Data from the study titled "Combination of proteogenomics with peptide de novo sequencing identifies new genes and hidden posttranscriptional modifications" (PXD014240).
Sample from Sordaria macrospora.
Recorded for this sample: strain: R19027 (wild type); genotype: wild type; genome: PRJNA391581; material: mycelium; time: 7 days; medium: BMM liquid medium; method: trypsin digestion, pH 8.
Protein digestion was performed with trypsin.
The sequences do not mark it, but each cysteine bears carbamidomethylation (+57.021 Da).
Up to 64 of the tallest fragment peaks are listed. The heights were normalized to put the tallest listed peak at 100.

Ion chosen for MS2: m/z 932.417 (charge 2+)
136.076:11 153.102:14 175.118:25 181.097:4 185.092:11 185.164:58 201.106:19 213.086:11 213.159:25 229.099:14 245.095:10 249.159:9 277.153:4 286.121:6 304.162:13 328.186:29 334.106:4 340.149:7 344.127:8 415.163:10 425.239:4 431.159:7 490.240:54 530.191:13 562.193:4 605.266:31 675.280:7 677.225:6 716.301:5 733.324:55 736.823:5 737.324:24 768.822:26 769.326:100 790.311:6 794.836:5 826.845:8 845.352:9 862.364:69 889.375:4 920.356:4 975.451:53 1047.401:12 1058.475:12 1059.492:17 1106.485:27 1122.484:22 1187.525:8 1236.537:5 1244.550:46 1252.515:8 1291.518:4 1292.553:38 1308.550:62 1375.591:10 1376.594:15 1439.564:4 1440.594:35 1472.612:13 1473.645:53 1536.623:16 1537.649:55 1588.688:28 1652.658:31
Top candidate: IVDPMGEM[Oxidation]LEQDWER
Posterior probability: 95%
Other contenders: IVDPM[Oxidation]GEMLEQDWER [5%]
Modifications: oxidation on M8
Elemental formula: C79H122N20O28S2
Calculated mass: 1862.8179 Da
Intensity explained: 54%
Bond coverage: 12 of 14
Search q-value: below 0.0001
Protein's organism: Sordaria macrospora
Precursor neutral mass: 1862.819 Da
What each peak is for the leading candidate:
y1	175.118
int(DP-CO)	185.092
a2	185.164
int(PM-CO)	201.106
int(DP)	213.086
b2	213.159
int(PM)	229.099
int(PMG)	286.121
y2	304.162
b3	328.186
int(GEM[Oxidation])	334.106
int(DPM)	344.127
int(PMGE)	415.163
b4	425.239
y3	490.240
y4	605.266
int(PMGEM[Oxidation]L)	675.280
y5-NH3	716.301
y5	733.324
y12-CH4SO(2+)	736.823
y12(2+)	768.822
y6	862.364
b8	889.375
y7	975.451
y8	1122.484
y9-CH4SO	1187.525
y10-CH4SO	1244.550
y10-NH3	1291.518
y10	1308.550
y11-CH4SO	1375.591
y11-CH4SO+i	1376.594